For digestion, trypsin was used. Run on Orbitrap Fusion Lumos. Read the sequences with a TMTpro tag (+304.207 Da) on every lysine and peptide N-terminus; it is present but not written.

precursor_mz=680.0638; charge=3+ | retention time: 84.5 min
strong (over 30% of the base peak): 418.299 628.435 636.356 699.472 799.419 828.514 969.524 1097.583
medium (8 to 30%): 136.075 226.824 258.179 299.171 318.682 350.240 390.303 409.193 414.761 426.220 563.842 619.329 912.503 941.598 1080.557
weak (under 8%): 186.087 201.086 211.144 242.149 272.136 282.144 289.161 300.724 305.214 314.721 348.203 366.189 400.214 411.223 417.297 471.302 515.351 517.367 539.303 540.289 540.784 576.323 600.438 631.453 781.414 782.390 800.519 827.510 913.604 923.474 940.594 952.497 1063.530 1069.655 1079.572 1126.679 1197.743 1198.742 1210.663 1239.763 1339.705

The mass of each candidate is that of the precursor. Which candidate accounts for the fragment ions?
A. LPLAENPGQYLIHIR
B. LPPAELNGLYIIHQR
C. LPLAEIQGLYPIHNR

Answer: C (LPLAEIQGLYPIHNR). The b and y ions that match come to 7 for A, 2 for B and 21 for C.

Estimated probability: 99%
Labelled peaks: 289.161 y2 | 426.220 y3 | 539.303 y4 | 636.356 y5 | 318.682 y5++ | 799.419 y6 | 400.214 y6++ | 912.503 y7 | 969.524 y8 | 1097.583 y9 | 1210.663 y10 | 1339.705 y11 | 418.299 b1 | 515.351 b2 | 628.435 b3 | 699.472 b4 | 828.514 b5 | 941.598 b6 | 1069.655 b7 | 1126.679 b8 | 1239.763 b9 | 272.136 y2-NH3 | 409.193 y3-NH3 | 619.329 y5-NH3 | 782.390 y6-NH3 | 952.497 y8-NH3 | 1080.557 y9-NH3 | 540.784 y9-NH3++ | 390.303 a1 | 600.438 a3 | 800.519 a5 | 913.604 a6 | 186.087 QG internal | 201.086 AE internal | 211.144 PL internal | 242.149 IQ internal | 299.171 IQG internal | 348.203 PIH internal | 411.223 PLAE internal | 136.075 imm Y | 305.214 whole tag